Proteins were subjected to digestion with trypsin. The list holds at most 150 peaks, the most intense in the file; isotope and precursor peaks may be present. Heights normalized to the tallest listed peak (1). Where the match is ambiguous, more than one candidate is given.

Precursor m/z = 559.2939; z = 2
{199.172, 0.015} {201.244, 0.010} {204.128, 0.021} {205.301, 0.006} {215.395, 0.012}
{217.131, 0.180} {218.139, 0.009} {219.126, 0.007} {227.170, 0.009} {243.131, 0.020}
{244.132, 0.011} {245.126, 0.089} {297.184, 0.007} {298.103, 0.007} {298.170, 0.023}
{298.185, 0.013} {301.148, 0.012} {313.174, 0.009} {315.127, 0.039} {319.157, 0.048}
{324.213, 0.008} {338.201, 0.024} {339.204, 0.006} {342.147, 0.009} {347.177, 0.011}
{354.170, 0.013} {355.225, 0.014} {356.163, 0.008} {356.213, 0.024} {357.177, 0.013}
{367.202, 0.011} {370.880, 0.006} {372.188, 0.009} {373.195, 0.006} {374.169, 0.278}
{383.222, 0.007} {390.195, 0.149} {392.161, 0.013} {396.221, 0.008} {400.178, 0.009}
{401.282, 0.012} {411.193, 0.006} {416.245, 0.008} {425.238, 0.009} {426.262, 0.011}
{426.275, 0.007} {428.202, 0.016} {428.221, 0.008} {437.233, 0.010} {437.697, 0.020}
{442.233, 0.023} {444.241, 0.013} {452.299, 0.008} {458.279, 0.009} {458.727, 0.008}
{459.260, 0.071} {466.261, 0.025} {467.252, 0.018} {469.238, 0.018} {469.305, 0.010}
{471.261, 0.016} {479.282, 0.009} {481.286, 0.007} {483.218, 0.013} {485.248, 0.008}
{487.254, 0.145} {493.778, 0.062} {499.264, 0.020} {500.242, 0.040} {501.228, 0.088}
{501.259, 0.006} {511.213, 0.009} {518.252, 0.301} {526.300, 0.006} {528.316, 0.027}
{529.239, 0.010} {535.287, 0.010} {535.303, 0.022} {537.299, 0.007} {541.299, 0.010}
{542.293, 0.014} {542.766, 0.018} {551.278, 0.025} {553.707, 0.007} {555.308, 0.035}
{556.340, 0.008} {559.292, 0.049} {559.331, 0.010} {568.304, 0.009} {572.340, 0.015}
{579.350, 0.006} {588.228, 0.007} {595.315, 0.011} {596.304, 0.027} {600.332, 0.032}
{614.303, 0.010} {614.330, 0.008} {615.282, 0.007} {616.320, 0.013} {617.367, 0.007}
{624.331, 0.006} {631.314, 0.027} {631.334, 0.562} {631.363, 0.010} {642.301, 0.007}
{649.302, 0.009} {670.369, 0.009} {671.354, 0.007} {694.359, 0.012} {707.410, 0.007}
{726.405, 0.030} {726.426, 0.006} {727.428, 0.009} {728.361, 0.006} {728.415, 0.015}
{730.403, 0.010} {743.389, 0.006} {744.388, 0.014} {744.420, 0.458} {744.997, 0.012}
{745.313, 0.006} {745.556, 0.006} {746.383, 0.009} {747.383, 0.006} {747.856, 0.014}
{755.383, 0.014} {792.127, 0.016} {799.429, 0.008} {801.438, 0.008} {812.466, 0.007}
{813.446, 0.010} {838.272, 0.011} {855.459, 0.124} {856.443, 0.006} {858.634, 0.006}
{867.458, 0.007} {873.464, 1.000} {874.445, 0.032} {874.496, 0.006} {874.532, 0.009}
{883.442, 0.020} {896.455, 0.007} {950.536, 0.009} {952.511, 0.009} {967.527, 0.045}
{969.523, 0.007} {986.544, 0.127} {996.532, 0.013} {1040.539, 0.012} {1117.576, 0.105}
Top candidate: MIELLQADGK (confidence 99%)
Mass error: -10.4 ppm
Explained intensity: 76%
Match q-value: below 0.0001
Stretches of unproven order: G9-K10
Fragment ions:
- y2, 204.128
- y3, 319.157
- y4, 390.195
- y5, 518.252
- y6, 631.334
- y7, 744.420
- y8, 873.464
- y8(2+), 437.233
- y9, 986.544
- y9(2+), 493.778
- b2, 245.126
- b3, 374.169
- b4, 487.254
- b5, 600.332
- b7, 799.429
- y3-18, 301.148
- y4-18, 372.188
- y5-18, 500.242
- y5-17, 501.228
- y6-17, 614.303
- y7-18, 726.405
- y8-18, 855.459
- y8-17, 856.443
- y8-18(2+), 428.221
- y9-17, 969.523
- b3-18, 356.163
- b4-18, 469.238
- b8-18, 896.455
- a2, 217.131
- a4, 459.260
- a5, 572.340
- parent(2+), 559.292
- parent, 1117.576
- int. IE, 243.131
- int. QAD, 315.127
- int. IEL-18, 338.201
- int. IEL, 356.213
- int. IEL-18 M+1, 339.204